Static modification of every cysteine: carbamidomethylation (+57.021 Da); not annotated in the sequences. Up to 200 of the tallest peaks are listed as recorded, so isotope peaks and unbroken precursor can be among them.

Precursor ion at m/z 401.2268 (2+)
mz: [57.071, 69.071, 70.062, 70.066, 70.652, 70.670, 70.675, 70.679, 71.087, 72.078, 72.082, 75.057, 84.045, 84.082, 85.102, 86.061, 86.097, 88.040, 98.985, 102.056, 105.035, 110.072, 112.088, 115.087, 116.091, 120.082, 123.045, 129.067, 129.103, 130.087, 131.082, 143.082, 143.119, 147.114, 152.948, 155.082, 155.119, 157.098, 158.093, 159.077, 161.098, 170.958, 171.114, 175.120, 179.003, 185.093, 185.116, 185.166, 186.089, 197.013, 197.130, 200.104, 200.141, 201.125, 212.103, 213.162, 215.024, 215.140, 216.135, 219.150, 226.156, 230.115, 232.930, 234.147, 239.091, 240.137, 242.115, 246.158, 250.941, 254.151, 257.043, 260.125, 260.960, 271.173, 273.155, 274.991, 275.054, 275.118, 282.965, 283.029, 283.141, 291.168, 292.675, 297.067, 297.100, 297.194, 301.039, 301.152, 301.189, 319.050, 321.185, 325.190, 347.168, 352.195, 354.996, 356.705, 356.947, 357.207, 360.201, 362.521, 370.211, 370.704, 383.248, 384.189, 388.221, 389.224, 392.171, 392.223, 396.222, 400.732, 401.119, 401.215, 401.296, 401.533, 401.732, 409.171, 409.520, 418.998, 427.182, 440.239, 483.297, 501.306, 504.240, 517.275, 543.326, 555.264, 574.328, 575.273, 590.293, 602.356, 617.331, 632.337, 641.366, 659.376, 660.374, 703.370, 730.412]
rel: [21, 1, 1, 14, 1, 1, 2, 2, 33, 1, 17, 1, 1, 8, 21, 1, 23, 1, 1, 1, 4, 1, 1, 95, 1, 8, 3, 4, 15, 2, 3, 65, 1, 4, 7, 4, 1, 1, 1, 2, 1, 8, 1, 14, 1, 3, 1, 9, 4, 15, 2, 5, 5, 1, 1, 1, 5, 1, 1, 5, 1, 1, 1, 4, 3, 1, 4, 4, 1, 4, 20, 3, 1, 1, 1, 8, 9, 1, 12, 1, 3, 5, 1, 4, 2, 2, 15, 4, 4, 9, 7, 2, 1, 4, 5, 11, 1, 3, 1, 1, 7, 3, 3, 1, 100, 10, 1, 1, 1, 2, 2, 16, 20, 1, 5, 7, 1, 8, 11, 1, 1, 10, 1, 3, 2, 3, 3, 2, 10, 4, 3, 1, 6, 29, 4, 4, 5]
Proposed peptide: AAGTIPGSK (high)
PTMs: none; Calculated mass: 800.4392 Da; Share of listed intensity explained: 52%; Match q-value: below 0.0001; Order taken from the database: none
Ions assigned: 388.221 (y4), 115.087 (a2), 143.082 (b2), 659.376 (y7), 86.097 (immonium L/I), 129.103 (y1-H2O), 70.066 (immonium P), 356.705 (y8-H2O++), 389.224 (y4 iso1), 501.306 (y5), 84.082 (immonium K-NH3), 370.211 (y4-H2O), 321.185 (y7-H2O++), 641.366 (y7-H2O), 730.412 (y8), 200.104 (b3), 291.168 (y3), 234.147 (y2), 147.114 (y1), 242.115 (int. PGS), 660.374 (y7 iso1), 129.067 (int. AG), 602.356 (y6), 155.082 (int. PG), 301.152 (b4), 283.141 (b4-H2O), 357.207 (y8-H2O++ iso1), 131.082 (int. GT-CO), 130.087 (y1-NH3), 159.077 (int. GT), 197.130 (int. TI-H2O), 483.297 (y5-H2O), 230.115 (int. AGT), 212.103 (int. AGT-H2O), 216.135 (y2-H2O), 116.091 (a2 iso1), 392.223 (parent-H2O++), 396.222 (b5-H2O), 273.155 (y3-H2O), 292.675 (y6-H2O++), 215.140 (int. TI)

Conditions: Proteolysis: trypsin. The experiment used Q Exactive as its mass spectrometer.